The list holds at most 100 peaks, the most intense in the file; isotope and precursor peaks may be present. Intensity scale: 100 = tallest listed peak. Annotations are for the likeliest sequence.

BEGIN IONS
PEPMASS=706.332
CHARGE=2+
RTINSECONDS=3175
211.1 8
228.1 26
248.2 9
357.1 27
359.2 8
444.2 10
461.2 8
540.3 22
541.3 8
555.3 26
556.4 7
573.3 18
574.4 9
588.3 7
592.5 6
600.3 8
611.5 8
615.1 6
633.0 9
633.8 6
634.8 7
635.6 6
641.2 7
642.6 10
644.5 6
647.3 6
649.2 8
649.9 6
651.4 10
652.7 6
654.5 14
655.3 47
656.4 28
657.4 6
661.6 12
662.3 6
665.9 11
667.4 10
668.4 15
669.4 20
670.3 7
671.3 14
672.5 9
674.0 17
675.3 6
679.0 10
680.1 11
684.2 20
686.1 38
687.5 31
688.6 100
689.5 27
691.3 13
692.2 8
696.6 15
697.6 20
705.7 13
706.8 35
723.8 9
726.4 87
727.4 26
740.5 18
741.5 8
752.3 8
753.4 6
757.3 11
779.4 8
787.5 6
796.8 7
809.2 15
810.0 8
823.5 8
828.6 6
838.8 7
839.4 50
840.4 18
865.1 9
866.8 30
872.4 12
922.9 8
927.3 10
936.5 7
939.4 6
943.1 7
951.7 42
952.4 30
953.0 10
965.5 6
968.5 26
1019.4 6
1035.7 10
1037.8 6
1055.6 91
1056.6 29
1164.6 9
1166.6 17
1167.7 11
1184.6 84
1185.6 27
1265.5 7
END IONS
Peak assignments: y2 +TK (248.2), y4 +YE (540.3), y5 +D (655.3), y6 +A (726.4), y7 +I (839.4), y8 +E (968.5), y9 +S (1055.6), y10 +E (1184.6), b2 +NL (228.1), b3 +E (357.1), b4 +S (444.2), b5 +E (573.3), b7 +IA (757.3), b8 +D (872.4), b10 +YE (1164.6), b11 +T (1265.5), y3-H2O (359.2), b2-NH3 (211.1), b5-H2O (555.3), precursor-H2O++ (697.6), y4 13C (541.3), b5 13C (574.4), y6 13C (727.4), y7 13C (840.4), y9 13C (1056.6), y10 13C (1185.6)
Candidate peptides:
* NLESEIADYETK - 0.99
Intensity explained: 43%; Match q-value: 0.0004; Protein match: Multidrug efflux pump subunit AcrA (Membrane-fusion protein) (SAMN02745229_00488, A0A1M5T5S8); Taxon: Butyrivibrio fibrisolvens

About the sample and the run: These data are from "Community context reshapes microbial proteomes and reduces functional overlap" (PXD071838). The protease here was trypsin. Fragmented using CID. Fragment tolerance: 0.5 m/z.